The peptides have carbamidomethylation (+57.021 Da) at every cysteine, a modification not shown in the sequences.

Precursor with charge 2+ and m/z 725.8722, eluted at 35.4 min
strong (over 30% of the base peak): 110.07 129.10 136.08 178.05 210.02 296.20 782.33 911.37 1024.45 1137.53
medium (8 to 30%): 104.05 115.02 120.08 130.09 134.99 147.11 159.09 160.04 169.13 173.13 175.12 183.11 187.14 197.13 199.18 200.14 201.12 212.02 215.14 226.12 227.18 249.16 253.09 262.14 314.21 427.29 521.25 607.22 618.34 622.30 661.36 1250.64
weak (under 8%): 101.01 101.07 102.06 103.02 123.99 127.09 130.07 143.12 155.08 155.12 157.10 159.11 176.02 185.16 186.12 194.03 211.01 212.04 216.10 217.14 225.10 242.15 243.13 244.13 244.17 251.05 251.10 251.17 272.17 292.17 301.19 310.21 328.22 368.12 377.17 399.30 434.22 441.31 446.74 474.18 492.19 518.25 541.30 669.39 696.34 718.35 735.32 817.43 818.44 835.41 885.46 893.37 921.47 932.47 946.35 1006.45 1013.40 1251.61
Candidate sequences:
  VTIILECTSCVR (confident)
Elemental formula: C60H107N17O20S2; Calculated mass: 1449.7320 Da; Mass error: -1.5 ppm; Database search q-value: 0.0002; Protein match: Large ribosomal subunit protein bL33c (rpl33, P56796); Residues: 9-20; Protein's organism: Arabidopsis thaliana; Residues the ladder does not order: V1-T2, C10-V11
Assignments:
175.12 → y1
434.22 → y3
521.25 → y4
622.30 → y5
782.33 → y6
911.37 → y7
1024.45 → y8
1137.53 → y9
1250.64 → y10
201.12 → b2
314.21 → b3
427.29 → b4
1006.45 → y8-H2O
183.11 → b2-H2O
296.20 → b3-H2O
173.13 → a2
399.30 → a4
310.21 → int TII-H2O
328.22 → int TII
441.31 → int TIIL
102.06 → E immonium

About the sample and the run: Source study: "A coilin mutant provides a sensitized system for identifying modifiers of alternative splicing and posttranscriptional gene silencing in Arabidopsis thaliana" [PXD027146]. The sample analysed here came from Arabidopsis thaliana. Recorded for this sample: strain: Col-0; material: seedlings; time: 2 weeks old. Enzyme: trypsin. The fragmentation method was HCD, and the measurements were made on Q Exactive.